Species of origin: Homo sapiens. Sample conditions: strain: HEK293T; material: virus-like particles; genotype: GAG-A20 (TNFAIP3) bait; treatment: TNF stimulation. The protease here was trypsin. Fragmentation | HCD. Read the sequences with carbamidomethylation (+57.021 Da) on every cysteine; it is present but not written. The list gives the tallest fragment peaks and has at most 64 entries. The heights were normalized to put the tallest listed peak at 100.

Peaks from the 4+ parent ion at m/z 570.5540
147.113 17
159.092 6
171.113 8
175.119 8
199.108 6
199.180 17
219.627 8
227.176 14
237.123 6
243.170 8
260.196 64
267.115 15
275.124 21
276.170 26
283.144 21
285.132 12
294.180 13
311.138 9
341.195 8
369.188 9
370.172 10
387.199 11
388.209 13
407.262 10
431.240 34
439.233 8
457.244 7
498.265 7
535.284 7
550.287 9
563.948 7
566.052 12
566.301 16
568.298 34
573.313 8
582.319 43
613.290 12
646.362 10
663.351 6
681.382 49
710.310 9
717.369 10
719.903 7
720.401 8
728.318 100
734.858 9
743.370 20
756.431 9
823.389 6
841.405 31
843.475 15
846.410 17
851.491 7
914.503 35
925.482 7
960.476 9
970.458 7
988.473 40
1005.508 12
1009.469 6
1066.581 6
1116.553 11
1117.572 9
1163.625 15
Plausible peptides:
- ERTPEDIFKPTNGIIHHFK (confidence 0.99)
Mods: none
Calculated mass: 2278.1859 Da
Precursor mass error: +0.5 ppm
Share of listed intensity explained: 68%
Bonds covered: 14 of 18
Taxon: Homo sapiens
Observed mass: 2278.187 Da
Fragment assignments:
147.113  y1
294.180  y2
431.240  y3
568.298  y4
681.382  y5
341.195  y5++
851.491  y7
1066.581  y9
1163.625  y10
582.319  y10++
646.362  y11++
719.903  y12++
387.199  b3
613.290  b5
728.318  b6
841.405  b7
988.473  b8
743.370  b13++
276.170  y2-H2O
550.287  y4-H2O
573.313  y10-H2O++
369.188  b3-H2O
370.172  b3-NH3
710.310  b6-H2O
823.389  b7-H2O
970.458  b8-H2O
734.858  b13-NH3++
960.476  a8
566.052  p-H2O++++
566.301  p-NH3++++
171.113  int. GI
199.108  int. TP
199.180  int. II-CO
227.176  int. II
275.124  int. HH
285.132  int. HF
388.209  int. IHH
720.401  y12++ isotope